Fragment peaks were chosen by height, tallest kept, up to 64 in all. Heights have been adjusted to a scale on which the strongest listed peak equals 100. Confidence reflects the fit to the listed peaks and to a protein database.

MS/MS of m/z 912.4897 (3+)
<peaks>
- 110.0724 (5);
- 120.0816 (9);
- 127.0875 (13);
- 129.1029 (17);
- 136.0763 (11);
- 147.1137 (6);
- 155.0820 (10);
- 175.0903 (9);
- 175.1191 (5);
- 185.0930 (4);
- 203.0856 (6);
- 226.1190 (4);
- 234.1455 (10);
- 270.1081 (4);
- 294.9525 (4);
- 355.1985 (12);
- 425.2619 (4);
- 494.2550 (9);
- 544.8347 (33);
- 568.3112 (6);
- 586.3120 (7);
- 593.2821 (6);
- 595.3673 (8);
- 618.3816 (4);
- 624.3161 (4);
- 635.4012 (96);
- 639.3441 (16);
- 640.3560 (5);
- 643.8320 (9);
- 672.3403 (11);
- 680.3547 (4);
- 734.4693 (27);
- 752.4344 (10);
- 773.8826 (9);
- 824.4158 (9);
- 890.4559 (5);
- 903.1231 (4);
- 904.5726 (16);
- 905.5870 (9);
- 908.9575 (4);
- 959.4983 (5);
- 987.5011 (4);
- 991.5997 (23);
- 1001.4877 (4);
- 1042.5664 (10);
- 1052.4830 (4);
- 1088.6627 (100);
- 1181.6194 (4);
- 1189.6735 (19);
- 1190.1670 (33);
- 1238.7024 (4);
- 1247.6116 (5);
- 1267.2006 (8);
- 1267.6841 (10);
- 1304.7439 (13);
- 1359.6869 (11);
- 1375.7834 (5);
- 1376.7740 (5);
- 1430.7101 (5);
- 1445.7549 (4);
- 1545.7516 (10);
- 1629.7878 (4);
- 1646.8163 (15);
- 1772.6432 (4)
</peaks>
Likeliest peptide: AMGPPPTPHFNVLADTPSGLVPLHLR via the M+1 peak (prob. 75%) or AMGPPPTPHFN(deam)VLADTPSGLVPLHLR (prob. 15%)
Deamidation and a 13C precursor both add about 1 Da.
Taxon: Homo sapiens
Ions assigned for the first candidate: {"H immonium": 110.0724, "F immonium": 120.0816, "int GP-28": 127.0875, "int GP": 155.0820, "a2": 175.0903, "y1": 175.1191, "int PS": 185.0930, "b2": 203.0856, "int PSGL": 355.1985, "y3": 425.2619, "y10^2+": 544.8347, "y11^2+": 595.3673, "y5-17": 618.3816, "y5": 635.4012, "b13^2+": 680.3547, "y6": 734.4693, "y8": 904.5726, "y9": 991.5997, "y10": 1088.6627, "y22^2+": 1189.6735, "y22^2+ isotope": 1190.1670, "y12": 1304.7439, "b13": 1359.6869, "y13": 1375.7834, "b14": 1430.7101, "b15": 1545.7516, "b16-17": 1629.7878, "b16": 1646.8163}

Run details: The sample is from Homo sapiens. Spectra were acquired by HCD fragmentation.